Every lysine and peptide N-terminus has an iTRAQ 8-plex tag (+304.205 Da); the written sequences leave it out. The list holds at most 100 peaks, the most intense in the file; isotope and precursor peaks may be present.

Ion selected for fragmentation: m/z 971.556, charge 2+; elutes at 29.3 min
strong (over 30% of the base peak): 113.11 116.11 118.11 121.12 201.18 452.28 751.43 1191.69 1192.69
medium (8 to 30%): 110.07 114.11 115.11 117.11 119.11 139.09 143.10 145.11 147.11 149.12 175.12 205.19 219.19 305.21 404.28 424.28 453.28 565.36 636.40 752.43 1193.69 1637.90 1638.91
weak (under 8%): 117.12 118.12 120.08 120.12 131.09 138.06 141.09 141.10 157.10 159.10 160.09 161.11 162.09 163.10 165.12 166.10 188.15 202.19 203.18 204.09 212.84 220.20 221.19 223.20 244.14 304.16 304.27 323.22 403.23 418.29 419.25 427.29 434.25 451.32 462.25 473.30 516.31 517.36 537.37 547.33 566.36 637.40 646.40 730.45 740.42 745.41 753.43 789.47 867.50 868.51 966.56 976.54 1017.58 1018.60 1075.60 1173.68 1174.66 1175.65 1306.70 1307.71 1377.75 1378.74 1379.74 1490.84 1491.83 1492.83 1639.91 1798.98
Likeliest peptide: FLADPQVHTILVER
Certainty: 99%
PTMs: only the fixed ones
Chemical formula: C82[13C]7H144N23[15N]O24
Calculated monoisotopic mass: 1941.0991 Da
Matched intensity: 72%
Cleavages seen: 11 of 13
Protein: Cytoplasmic dynein 1 heavy chain 1 (A0A3Q1GM75)
Residues: 66-79
Stretches of unproven order: P5-Q6, T9-I10
Peak assignments: 116.11 -> reporter, 121.12 -> reporter, 113.11 -> reporter, 1191.69 -> y10, 1192.69 -> y10 M+1, 751.43 -> b4, 452.28 -> b1, 118.11 -> reporter, 117.11 -> reporter, 114.11 -> reporter, 565.36 -> b2, 175.12 -> y1, 1193.69 -> y10 M+2, 119.11 -> reporter, 305.21 -> whole tag, 752.43 -> b4 M+1, 115.11 -> reporter, 424.28 -> a1, 110.07 -> imm(H), 453.28 -> b1 M+1, 636.40 -> b3, 1377.75 -> y12, 867.50 -> y7, 537.37 -> a2, 1306.70 -> y11, 1490.84 -> y13, 434.25 -> y7(2+), 1307.71 -> y11 M+1, 120.12 -> reporter, 730.45 -> y6, 1174.66 -> y10-NH3, 566.36 -> b2 M+1, 516.31 -> y4, 868.51 -> y7 M+1, 304.16 -> y2, 966.56 -> y8, 403.23 -> y3, 1173.68 -> y10-H2O, 462.25 -> internal PQVH, 753.43 -> b4 M+2, 637.40 -> b3 M+1, 427.29 -> internal TILV, 118.12 -> reporter, 976.54 -> b6, 1075.60 -> b7

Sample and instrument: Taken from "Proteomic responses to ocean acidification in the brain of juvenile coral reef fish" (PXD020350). Source organism: Acanthochromis polyacanthus. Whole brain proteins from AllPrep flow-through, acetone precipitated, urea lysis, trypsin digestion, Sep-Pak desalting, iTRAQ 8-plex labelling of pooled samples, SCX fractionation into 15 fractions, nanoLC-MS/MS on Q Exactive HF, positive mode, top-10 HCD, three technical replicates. Sample details: material: whole brain; time: juvenile, 5 weeks old; extract: protein, tryptic peptides, SCX fractionated; mixed channels: control and elevated CO2 (short-term, long-term, inter-generational) for sensitive and tolerant parental phenotypes. Digestion enzyme: trypsin. Mass spectrometer: Q Exactive HF.